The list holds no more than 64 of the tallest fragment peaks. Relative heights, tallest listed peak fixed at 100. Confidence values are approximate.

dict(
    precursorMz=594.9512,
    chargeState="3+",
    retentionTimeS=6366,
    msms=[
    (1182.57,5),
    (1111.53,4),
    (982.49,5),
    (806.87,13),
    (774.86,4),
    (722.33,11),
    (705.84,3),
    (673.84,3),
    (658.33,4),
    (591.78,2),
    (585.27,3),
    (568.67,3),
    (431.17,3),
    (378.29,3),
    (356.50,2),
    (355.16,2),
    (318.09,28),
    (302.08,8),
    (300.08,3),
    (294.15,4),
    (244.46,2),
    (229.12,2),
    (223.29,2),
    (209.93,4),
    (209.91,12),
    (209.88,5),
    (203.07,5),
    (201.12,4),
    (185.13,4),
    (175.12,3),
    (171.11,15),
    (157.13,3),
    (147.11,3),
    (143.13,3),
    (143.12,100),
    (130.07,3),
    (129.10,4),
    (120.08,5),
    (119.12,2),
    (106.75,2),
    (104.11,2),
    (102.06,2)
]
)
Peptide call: GISDDLAEFLHQYM(ox)K (confidence 0.99)
Calculated mass: 1781.8294 Da | Precursor error: +1.3 ppm | Explained intensity: 80% | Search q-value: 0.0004 | Precursor neutral mass: 1781.832 Da
Peak annotations: 143.12 -> a2 | 318.09 -> internal-SDD | 171.11 -> b2 | 806.87 -> y13++ | 722.33 -> y5 | 120.08 -> imm. F | 203.07 -> internal-SD | 1182.57 -> y9 | 982.49 -> y7 | 185.13 -> internal-LA | 294.15 -> y2 | 201.12 -> internal-IS | 1111.53 -> y8 | 658.33 -> y5-CH4SO | 129.10 -> y1-H2O | 157.13 -> internal-LA-CO | 585.27 -> y4 | 147.11 -> y1 | 705.84 -> y11++ | 300.08 -> internal-SDD-H2O | 431.17 -> internal-ISDD | 673.84 -> y11-CH4SO++ | 229.12 -> internal-DL | 355.16 -> b4-H2O | 591.78 -> y9++ | 102.06 -> imm. E

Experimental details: In terms of species, the sample is from Arabidopsis thaliana. Recorded for this sample: strain: Columbia-0; genotype: wild type. Proteins were digested with trypsin. Instrument: Q Exactive HF (fragmentation by HCD).